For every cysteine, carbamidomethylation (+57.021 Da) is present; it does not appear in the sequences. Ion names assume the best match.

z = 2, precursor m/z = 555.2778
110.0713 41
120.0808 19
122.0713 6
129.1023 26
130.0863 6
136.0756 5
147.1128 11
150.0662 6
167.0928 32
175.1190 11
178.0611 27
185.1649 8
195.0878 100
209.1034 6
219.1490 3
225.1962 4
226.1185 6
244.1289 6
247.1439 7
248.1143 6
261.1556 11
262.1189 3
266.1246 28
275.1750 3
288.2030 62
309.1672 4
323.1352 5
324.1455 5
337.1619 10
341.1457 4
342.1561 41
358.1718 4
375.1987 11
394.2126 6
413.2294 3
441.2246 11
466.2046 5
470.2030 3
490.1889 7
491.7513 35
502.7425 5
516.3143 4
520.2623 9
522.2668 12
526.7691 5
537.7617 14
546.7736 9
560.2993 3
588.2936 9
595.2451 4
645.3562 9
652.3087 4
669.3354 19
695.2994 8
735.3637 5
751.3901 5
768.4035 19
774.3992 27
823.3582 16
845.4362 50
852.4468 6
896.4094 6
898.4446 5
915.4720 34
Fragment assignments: y(1)+ at 147.11, y(2)+ at 261.16, y(3)+ at 375.20, y(4)+ at 522.27, y(5)+ at 669.34, y(6)+ at 768.40, y(7)+ at 915.47, y(8)++ at 526.77, b(2)+ at 195.09, b(3)+ at 342.16, b(4)+ at 441.22, b(5)+ at 588.29, b(6)+ at 735.36, y(1)-H2O+ at 129.10, y(1)-NH3+ at 130.09, y(2)-NH3+ at 244.13, y(3)-NH3+ at 358.17, y(5)-NH3+ at 652.31, y(7)-NH3+ at 898.44, b(3)-H2O+ at 324.15, a(2)+ at 167.09, a(4)+ at 413.23, a(5)+ at 560.30, int FV-CO at 219.15, int FV at 247.14, int FN at 262.12, int FVF at 394.21, imm H at 110.07, imm F at 120.08
Peptide call: GHFVFFNNK, 99%
Modified residues: none
Molecular formula: C54H72N14O12
Calculated monoisotopic mass: 1108.5454 Da
Precursor mass error: -3.9 ppm
Species: Streptomyces albidoflavus
Observed mass: 1108.541 Da
Specificity: one end was not made by the enzyme

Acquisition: Proteolytic enzyme: trypsin. Fragmentation by HCD; spectra measured on Orbitrap Exploris 480.